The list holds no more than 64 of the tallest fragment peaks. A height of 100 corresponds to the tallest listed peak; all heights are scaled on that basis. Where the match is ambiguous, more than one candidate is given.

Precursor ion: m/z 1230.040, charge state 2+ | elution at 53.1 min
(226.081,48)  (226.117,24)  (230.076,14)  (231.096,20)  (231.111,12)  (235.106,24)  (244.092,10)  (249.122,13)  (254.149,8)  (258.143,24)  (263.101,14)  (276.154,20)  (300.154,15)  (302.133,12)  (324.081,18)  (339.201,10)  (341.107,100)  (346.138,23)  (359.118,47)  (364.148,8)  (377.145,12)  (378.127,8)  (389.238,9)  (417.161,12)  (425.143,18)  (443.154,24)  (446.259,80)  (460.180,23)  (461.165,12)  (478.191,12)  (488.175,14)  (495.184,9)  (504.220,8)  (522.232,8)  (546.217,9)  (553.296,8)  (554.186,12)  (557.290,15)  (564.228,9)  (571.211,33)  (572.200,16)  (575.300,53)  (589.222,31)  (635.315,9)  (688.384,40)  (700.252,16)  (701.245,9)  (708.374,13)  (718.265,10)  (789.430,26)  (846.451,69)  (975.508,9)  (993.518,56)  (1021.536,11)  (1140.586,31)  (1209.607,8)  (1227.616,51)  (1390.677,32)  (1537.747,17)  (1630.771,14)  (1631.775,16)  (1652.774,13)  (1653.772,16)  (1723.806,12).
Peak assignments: 276.15: y2 +EK, 389.24: y3 +L, 446.26: y4 +G, 575.30: y5 +E, 688.38: y6 +L, 789.43: y7 +T, 846.45: y8 +G, 993.52: y9 +F, 1140.59: y10 +F, 1227.62: y11 +S, 1390.68: y12 +Y, 1537.75: y13 +F, 1652.77: y14 +D, 1723.81: y15 +A, 244.09: b2 +EN, 359.12: b3 +D, 258.14: y2-H2O, 557.29: y5-H2O, 975.51: y9-H2O, 1209.61: y11-H2O, 226.08: b2-H2O, 341.11: b3-H2O, 488.18: b4-H2O, 589.22: b5-H2O, 718.27: b6-H2O, 230.08: int(ND), 231.10: int(TE), 231.11: int(FT-H2O), 235.11: int(SF), 249.12: int(FT), 263.10: int(DF), 300.15: int(LEG), 302.13: int(TEA), 346.14: int(DFT-H2O), 364.15: int(DFT), 377.15: int(NDF), 417.16: int(TEAD), 478.19: int(NDFT), 1653.77: y14 iso1
Putative peptide: ENDFTEADFYSFFGTLEGLEK - firm, 99%
Chemical formula: C113H155N23O39; Monoisotopic mass: 2458.0853 Da; Explained intensity: 75%; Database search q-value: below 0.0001; Protein match: Tetracyclin repressor-like C-terminal domain-containing protein (Fjoh_0063, A5FNW4); Organism: Flavobacterium johnsoniae; Precursor neutral mass: 2458.065 Da; Residues whose order the peaks leave open: E1-N2, F4-E6, E20-K21

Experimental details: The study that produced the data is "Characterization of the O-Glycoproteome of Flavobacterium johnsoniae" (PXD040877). Species sampled: Flavobacterium johnsoniae UW101. Experimental condition: strain: UW101; material: soluble fraction; extract: SDS-PAGE gel bands, trypsin digest. Cleaved with trypsin. Source instrument: Orbitrap Fusion Lumos.